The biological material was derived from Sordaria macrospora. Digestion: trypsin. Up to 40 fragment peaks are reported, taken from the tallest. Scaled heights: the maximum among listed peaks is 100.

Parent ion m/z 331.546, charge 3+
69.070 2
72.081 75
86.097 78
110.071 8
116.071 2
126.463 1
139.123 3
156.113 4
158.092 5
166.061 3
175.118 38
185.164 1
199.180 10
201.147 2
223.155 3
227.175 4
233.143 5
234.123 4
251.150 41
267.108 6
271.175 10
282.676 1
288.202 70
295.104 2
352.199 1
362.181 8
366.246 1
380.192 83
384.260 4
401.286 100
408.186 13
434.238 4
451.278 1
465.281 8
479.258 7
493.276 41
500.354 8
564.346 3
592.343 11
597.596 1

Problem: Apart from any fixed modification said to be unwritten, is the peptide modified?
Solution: None to report.

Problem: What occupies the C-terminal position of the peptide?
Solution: Arginine, written R.

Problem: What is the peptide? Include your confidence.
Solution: LHELVIIR (99%)

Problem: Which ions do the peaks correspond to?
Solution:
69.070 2 ?
72.081 75 immonium V
86.097 78 immonium L/I
110.071 8 immonium H
116.071 2 ?
126.463 1 ?
139.123 3 ?
156.113 4 ?
158.092 5 y1-NH3
166.061 3 ?
175.118 38 y1
185.164 1 ?
199.180 10 internal-II-CO
201.147 2 y3(2+)
223.155 3 a2
227.175 4 internal-II
233.143 5 ?
234.123 4 ?
251.150 41 b2
267.108 6 internal-HE
271.175 10 y2-NH3
282.676 1 ?
288.202 70 y2
295.104 2 ?
352.199 1 a3
362.181 8 b3-H2O
366.246 1 ?
380.192 83 b3
384.260 4 y3-NH3
401.286 100 y3
408.186 13 ?
434.238 4 ?
451.278 1 ?
465.281 8 a4
479.258 7 internal-HELV
493.276 41 b4
500.354 8 y4
564.346 3 a5
592.343 11 b5
597.596 1 ?

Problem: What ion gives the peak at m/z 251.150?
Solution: The peak at m/z 251.150 is assigned to b2, which represents the first 2 residues (LH), charge 1+.